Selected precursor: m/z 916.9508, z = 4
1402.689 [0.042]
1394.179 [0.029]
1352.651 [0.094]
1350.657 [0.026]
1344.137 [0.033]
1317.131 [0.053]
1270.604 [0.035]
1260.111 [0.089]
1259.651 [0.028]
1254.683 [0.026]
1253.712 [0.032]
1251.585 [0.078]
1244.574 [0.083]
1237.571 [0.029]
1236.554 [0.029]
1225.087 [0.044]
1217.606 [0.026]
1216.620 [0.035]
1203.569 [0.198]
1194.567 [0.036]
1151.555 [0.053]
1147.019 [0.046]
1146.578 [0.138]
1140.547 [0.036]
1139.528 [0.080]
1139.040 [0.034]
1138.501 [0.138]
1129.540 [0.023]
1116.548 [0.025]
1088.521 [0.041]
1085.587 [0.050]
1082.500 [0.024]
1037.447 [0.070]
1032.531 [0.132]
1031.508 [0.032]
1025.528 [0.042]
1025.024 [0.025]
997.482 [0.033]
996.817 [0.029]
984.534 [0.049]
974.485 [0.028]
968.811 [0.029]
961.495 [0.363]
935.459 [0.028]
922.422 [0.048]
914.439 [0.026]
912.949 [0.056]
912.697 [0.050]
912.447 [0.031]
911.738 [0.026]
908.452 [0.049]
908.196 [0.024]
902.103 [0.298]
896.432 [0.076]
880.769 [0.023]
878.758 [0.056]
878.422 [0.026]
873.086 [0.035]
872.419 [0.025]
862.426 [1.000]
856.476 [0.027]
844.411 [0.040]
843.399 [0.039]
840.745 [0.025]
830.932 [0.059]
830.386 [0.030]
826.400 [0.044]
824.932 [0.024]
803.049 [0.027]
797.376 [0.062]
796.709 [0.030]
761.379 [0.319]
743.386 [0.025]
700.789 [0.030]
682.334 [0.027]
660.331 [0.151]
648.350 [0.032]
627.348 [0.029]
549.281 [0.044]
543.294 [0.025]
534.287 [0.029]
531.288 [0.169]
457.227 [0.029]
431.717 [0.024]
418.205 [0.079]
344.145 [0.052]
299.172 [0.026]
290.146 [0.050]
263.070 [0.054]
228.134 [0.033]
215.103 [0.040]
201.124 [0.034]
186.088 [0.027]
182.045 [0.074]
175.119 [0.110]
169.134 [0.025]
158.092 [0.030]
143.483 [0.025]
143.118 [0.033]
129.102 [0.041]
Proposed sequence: VDELKGTLQTMM(+15.99)AENIRDNTELNAVTTELQDR
Chance of being right: 98%
Share of listed intensity explained: 69%
Bonds covered: 23 of 31
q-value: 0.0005
Organism: Caenorhabditis elegans
Precursor neutral mass: 3663.774 Da
Order not fixed by the main ion series: V1-D2, K5-T7, A13-D18
Labelled peaks: 158.092 (y1-NH3) | 175.119 (y1) | 186.088 (internal NA) | 201.124 (internal VT) | 215.103 (b2) | 228.134 (internal NI) | 290.146 (y2) | 299.172 (internal LNA) | 344.145 (b3) | 418.205 (y3) | 431.717 (y7 2+) | 457.227 (b4) | 531.288 (y4) | 534.287 (b10-H2O 2+) | 543.294 (b10 2+) | 660.331 (y5) | 682.334 (b12 2+) | 743.386 (b7) | 761.379 (y6) | 830.386 (b15-H2O 2+) | 844.411 (y7-H2O) | 856.476 (b8) | 862.426 (y7) | 878.422 (b23 3+) | 878.758 (b23 3+ isotope) | 902.103 (b24 3+) | 912.447 (precursor-H2O 4+) | 912.697 (precursor-NH3 4+) | 912.949 (precursor-NH3 4+ isotope) | 961.495 (y8) | 968.811 (b26 3+) | 984.534 (b9) | 1031.508 (b18 2+) | 1032.531 (y9) | 1085.587 (b10) | 1088.521 (b19 2+) | 1129.540 (y10-NH3) | 1139.040 (b20 2+) | 1146.578 (y10) | 1194.567 (b21-H2O 2+) | 1203.569 (b21 2+) | 1216.620 (b11) | 1225.087 (y21 2+) | 1251.585 (b22-NH3 2+) | 1259.651 (y11) | 1260.111 (b22 2+) | 1317.131 (b23 2+) | 1344.137 (b24-NH3 2+) | 1352.651 (b24 2+)

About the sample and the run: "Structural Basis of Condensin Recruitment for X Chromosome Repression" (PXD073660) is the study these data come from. Organism: Caenorhabditis elegans. Sample details: treatment: BS3 cross-linking; dose: 0.5 mM BS3; extract: in-gel trypsin digest of cross-linked bands. The proteins were cleaved with trypsin. The measurements were made on Orbitrap Ascend.